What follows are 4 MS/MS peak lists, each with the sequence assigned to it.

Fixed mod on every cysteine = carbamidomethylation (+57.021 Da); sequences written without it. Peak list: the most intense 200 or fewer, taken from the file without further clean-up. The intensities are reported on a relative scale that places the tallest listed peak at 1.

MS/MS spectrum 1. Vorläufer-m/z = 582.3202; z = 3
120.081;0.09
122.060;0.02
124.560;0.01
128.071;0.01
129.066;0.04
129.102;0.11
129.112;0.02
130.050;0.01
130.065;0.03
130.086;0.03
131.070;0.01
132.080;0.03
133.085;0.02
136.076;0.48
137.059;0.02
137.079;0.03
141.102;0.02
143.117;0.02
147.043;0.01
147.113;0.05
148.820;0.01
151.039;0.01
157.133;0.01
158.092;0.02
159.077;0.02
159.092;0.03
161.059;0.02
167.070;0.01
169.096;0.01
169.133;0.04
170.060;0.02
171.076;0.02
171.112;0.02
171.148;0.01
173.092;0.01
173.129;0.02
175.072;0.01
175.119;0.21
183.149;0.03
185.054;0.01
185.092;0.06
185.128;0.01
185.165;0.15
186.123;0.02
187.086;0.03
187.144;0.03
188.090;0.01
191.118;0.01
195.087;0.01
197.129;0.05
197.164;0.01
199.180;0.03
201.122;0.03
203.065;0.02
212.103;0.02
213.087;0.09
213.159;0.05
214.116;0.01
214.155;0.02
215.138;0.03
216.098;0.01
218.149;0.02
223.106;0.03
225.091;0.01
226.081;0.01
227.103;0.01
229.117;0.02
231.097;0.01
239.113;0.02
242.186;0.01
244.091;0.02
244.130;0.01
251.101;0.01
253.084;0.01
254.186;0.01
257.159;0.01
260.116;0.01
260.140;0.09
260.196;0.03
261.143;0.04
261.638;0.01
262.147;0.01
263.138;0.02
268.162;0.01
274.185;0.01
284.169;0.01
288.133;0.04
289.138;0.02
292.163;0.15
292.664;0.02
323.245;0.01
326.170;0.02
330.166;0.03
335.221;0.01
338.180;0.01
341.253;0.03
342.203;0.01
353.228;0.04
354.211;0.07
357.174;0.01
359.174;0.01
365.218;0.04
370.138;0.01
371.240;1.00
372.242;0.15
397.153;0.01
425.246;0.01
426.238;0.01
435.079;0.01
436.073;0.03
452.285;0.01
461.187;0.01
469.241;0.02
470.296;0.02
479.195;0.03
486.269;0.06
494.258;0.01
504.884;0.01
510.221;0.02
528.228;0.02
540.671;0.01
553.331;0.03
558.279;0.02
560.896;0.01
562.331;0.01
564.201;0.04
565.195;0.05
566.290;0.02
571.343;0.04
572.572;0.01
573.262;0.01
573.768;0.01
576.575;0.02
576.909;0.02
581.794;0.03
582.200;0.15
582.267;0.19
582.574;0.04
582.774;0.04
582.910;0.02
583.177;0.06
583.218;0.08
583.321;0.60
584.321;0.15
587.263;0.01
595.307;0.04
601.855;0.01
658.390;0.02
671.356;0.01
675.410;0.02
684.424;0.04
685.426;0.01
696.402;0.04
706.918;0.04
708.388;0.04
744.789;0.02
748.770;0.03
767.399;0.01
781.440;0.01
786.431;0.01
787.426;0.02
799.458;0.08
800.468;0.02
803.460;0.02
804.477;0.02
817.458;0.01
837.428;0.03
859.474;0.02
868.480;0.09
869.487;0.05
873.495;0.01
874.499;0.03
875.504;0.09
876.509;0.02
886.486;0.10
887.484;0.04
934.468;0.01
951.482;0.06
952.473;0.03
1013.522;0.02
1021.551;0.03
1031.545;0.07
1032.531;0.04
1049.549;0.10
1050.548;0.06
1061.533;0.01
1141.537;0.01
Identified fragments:
175.119 y1
274.185 y2
371.240 y3
186.123 y3++
486.269 y4
292.163 y5++
696.402 y6
859.474 y7
1061.533 y9
242.186 b2
341.253 b3
470.296 b4
571.343 b5
684.424 b6
799.458 b7
886.486 b8
1049.549 b9
158.092 y1-NH3
257.159 y2-NH3
353.228 y3-H2O
354.211 y3-NH3
469.241 y4-NH3
566.290 y5-NH3
323.245 b3-H2O
452.285 b4-H2O
553.331 b5-H2O
781.440 b7-H2O
868.480 b8-H2O
1031.545 b9-H2O
1032.531 b9-NH3
1021.551 a9
169.133 int. PV-CO
175.072 int. DS-CO
185.054 int. DS-H2O
185.092 int. PD-CO
185.165 int. LV-CO
187.144 int. TL-CO
197.129 int. PV
201.122 int. VE-CO
203.065 int. DS
213.087 int. PD
213.159 int. LV
215.138 int. TL
223.106 int. SY-CO
229.117 int. VE
231.097 int. ET
251.101 int. SY
326.170 int. IPD
330.166 int. VET
342.203 int. LVE
129.112 Imm-R
136.076 Imm-Y
137.079 Imm-Y 13C
292.664 y5++ 13C
372.242 y3 13C
685.426 b6 13C
800.468 b7 13C
869.487 b8-H2O 13C
887.484 b8 13C
1050.548 b9 13C
Best match: KLVETLDSYIPDPVR - 99%
Calculated mass: 1743.9407 Da
Mass error: -1.1 ppm
Bond coverage: 13 of 14

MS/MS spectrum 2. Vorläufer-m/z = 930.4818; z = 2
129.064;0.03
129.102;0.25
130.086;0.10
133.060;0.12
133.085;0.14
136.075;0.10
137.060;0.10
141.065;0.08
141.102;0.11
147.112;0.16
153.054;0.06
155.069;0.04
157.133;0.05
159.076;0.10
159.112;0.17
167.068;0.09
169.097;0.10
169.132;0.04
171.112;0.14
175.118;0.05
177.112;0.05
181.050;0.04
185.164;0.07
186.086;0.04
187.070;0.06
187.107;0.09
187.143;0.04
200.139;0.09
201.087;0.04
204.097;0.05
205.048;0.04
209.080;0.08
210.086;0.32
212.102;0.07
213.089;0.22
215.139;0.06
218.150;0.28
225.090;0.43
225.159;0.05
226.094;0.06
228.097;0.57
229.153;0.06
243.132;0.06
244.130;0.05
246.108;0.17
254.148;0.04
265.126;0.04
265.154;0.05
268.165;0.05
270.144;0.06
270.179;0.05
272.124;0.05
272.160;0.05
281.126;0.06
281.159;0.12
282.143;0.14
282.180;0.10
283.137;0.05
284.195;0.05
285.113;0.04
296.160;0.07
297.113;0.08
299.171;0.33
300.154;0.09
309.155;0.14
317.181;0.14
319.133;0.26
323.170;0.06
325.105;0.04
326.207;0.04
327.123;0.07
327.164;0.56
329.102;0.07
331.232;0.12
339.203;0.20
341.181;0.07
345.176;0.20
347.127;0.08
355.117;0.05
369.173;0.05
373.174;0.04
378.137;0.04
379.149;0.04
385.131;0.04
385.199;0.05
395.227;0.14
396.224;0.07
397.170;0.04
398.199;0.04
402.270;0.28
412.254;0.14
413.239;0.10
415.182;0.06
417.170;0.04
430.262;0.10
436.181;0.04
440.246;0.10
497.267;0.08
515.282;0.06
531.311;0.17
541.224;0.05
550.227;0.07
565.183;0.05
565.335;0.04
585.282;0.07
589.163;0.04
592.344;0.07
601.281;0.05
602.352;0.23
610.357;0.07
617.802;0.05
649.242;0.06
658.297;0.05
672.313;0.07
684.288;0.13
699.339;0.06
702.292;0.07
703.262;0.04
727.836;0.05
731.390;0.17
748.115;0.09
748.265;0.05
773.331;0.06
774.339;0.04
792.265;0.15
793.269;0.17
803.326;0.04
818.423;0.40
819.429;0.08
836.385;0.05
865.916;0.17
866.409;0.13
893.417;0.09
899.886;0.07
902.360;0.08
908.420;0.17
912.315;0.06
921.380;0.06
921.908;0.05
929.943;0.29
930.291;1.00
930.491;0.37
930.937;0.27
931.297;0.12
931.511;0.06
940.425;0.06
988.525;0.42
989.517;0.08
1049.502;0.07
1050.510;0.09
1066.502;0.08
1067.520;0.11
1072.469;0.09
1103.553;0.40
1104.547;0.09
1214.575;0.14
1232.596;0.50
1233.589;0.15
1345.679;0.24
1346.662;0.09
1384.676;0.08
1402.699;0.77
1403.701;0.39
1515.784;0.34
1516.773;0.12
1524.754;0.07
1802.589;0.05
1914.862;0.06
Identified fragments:
147.112 y1
218.150 y2
331.232 y3
402.270 y4
531.311 y5
602.352 y6
731.390 y7
818.423 y8
988.525 y10
1103.553 y11
1232.596 y12
1345.679 y13
1402.699 y14
1515.784 y15
159.076 b2
246.108 b3
345.176 b4
515.282 b6
129.102 y1-H2O
130.086 y1-NH3
200.139 y2-H2O
1214.575 y12-H2O
141.065 b2-H2O
228.097 b3-H2O
327.164 b4-H2O
440.246 b5-H2O
497.267 b6-H2O
610.357 b7-H2O
317.181 a4
159.112 int. SV-CO
169.097 int. SV-H2O
171.112 int. LG
187.107 int. SV
201.087 int. EA
215.139 int. LE-CO
243.132 int. LE
270.179 int. VLG
272.124 int. AEA
282.143 int. GLE-H2O
284.195 int. LGL
300.154 int. GLE
413.239 int. LGLE
415.182 int. GLED
819.429 y8 13C
1104.547 y11 13C
1403.701 y14 13C
Best match: GTSVLGLEDGLSEAEALAK - 99%
Calculated mass: 1858.9524 Da
Mass error: -1.8 ppm
Bond coverage: 16 of 18

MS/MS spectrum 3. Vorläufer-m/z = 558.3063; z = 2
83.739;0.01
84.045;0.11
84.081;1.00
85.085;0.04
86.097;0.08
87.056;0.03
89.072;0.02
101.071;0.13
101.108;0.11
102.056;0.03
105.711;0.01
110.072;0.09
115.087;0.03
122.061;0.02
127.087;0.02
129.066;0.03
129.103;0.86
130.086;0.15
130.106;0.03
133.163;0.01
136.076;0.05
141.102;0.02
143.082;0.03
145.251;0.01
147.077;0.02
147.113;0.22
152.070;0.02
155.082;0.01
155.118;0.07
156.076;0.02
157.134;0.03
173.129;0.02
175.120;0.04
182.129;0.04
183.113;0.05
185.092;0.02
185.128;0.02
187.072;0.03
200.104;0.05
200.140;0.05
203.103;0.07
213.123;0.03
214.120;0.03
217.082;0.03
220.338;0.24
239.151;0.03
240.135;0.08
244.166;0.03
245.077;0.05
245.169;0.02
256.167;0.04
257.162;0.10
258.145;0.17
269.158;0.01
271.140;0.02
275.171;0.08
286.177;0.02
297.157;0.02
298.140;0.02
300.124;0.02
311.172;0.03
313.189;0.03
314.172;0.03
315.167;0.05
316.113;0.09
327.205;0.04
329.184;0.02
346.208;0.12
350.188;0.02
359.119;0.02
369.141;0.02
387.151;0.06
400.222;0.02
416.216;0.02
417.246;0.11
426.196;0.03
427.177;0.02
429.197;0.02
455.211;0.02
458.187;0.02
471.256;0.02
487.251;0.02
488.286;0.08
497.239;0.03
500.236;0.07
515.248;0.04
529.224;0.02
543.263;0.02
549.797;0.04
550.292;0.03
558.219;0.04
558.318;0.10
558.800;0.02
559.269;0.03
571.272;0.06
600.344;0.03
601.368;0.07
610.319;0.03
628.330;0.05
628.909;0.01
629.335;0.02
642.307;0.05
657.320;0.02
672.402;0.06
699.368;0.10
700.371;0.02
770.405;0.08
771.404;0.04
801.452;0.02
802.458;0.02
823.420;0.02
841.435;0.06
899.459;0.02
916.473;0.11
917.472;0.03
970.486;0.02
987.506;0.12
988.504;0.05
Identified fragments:
147.113 y1
275.171 y2
346.208 y3
417.246 y4
488.286 y5
601.368 y6
672.402 y7
801.452 y8
916.473 y9
987.506 y10
200.140 b2
315.167 b3
515.248 b5
628.330 b6
699.368 b7
350.188 b7++
770.405 b8
841.435 b9
129.103 y1-H2O
130.086 y1-NH3
257.162 y2-H2O
258.145 y2-NH3
329.184 y3-NH3
400.222 y4-NH3
471.256 y5-NH3
970.486 y10-NH3
182.129 b2-H2O
183.113 b2-NH3
297.157 b3-H2O
298.140 b3-NH3
426.196 b4-H2O
497.239 b5-H2O
610.319 b6-H2O
101.108 a1
487.251 a5
549.797 precursor-NH3++
214.120 int. AAA
256.167 int. ALA
271.140 int. AAQ
314.172 int. EAL
316.113 int. ADE
327.205 int. ALAA
387.151 int. ADEA
429.197 int. DEAL
84.045 Imm-E-H2O
84.081 Imm-K-NH3
86.097 Imm-L/I
101.071 Imm-Q
102.056 Imm-E
85.085 Imm-K-NH3 13C
130.106 y1-H2O 13C
629.335 b6 13C
700.371 b7 13C
771.404 b8 13C
802.458 y8 13C
917.472 y9 13C
988.504 y10 13C
Best match: KADEALAAAQK - 99%
Calculated mass: 1114.5982 Da
Mass error: -0.2 ppm
Bond coverage: 10 of 10

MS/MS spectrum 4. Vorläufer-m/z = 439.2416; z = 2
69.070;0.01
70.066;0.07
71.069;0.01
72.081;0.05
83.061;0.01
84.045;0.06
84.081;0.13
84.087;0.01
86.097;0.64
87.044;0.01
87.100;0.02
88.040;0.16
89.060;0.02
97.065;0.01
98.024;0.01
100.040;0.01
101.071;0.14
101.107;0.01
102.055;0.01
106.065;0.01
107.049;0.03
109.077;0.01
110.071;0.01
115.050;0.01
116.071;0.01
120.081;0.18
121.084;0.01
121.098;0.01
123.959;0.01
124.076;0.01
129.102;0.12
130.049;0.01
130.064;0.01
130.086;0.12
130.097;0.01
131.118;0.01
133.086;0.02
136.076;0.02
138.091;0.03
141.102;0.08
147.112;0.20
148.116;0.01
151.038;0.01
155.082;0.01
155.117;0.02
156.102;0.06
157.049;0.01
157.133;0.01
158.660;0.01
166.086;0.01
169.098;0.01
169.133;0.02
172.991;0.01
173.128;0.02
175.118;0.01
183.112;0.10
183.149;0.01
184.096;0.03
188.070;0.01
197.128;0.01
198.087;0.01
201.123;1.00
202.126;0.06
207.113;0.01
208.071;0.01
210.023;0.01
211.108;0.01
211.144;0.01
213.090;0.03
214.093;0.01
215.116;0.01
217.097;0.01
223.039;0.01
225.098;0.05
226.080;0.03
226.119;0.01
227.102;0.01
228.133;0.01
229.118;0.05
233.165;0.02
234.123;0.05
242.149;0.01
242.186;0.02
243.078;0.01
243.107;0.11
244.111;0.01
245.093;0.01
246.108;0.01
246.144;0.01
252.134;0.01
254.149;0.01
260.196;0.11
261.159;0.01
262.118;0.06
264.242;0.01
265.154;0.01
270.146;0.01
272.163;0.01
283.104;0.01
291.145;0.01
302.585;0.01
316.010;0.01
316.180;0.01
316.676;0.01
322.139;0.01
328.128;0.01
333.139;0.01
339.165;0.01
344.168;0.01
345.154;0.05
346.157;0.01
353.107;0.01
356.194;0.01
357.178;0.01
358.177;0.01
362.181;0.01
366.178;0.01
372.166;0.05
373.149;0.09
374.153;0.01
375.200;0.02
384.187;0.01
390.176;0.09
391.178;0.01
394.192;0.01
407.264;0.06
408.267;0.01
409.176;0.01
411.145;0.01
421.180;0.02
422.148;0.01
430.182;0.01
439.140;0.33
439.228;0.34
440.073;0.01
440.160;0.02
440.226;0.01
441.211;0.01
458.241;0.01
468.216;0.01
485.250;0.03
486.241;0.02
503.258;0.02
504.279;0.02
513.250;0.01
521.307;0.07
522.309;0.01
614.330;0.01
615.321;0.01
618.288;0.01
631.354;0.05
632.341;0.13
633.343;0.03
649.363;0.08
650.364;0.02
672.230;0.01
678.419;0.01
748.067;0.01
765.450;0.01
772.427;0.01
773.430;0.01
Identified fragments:
147.112 y1
260.196 y2
407.264 y3
521.307 y4
261.159 y4++
649.363 y5
229.118 b2
357.178 b3
618.288 b5
129.102 y1-H2O
130.086 y1-NH3
242.186 y2-H2O
504.279 y4-NH3
632.341 y5-NH3
316.676 y5-NH3++
211.108 b2-H2O
339.165 b3-H2O
88.040 a1
201.123 a2
215.116 int. QN-CO
234.123 int. NF-CO
242.149 int. LQ
243.107 int. QN
262.118 int. NF
356.194 int. LQN
375.200 int. NFL
390.176 int. QNF
503.258 int. LQNF
84.045 Imm-Q-NH3
84.081 Imm-K-NH3
86.097 Imm-L/I
101.071 Imm-Q
101.107 Imm-K
120.081 Imm-F
87.100 Imm-L/I 13C
121.084 Imm-F 13C
148.116 y1 13C
202.126 a2 13C
244.111 int. QN 13C
391.178 int. QNF 13C
408.267 y3 13C
522.309 y4 13C
633.343 y5-NH3 13C
650.364 y5 13C
Best match: DLQNFLK - 85%
Calculated mass: 876.4705 Da
Mass error: -2.1 ppm
Bond coverage: 5 of 6

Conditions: The proteins were cleaved with trypsin. Which instrument and fragmentation? Q Exactive HF and HCD.